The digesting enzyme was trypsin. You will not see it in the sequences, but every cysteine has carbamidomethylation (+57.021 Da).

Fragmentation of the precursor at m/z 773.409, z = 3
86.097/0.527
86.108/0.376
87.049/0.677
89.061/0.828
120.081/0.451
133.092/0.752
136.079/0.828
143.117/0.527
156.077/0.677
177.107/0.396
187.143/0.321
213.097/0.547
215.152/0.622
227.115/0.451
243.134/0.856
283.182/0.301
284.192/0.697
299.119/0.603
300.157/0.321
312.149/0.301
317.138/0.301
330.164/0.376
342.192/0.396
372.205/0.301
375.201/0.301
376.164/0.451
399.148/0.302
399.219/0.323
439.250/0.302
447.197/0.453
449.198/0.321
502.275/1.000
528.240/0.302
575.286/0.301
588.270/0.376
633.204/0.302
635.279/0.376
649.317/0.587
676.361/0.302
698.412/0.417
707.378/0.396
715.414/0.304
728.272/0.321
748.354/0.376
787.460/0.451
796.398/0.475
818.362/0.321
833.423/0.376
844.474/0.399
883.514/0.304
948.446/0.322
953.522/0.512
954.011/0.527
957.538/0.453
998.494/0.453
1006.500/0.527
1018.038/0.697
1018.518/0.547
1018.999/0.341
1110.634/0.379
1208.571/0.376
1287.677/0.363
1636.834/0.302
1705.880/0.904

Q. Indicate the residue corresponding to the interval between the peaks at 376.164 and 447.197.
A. gap=71.033; residue=alanine (A); residue mass=71.037

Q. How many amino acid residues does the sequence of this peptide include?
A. Residues: 21.

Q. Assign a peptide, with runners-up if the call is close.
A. GIIESLDLLRPIYSLTSAYGH
ID confidence: 0.99

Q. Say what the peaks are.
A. 86.097 [imm L/I] | 143.117 [a2] | 156.077 [y1] | 213.097 [y2] | 284.192 [b3] | 330.164 [internal IES] | 376.164 [y3] | 447.197 [y4] | 635.279 [y6] | 748.354 [y7] | 953.522 [y17++] | 1018.038 [y18++] | 1110.634 [b10] | 1208.571 [y11] | 1705.880 [y15]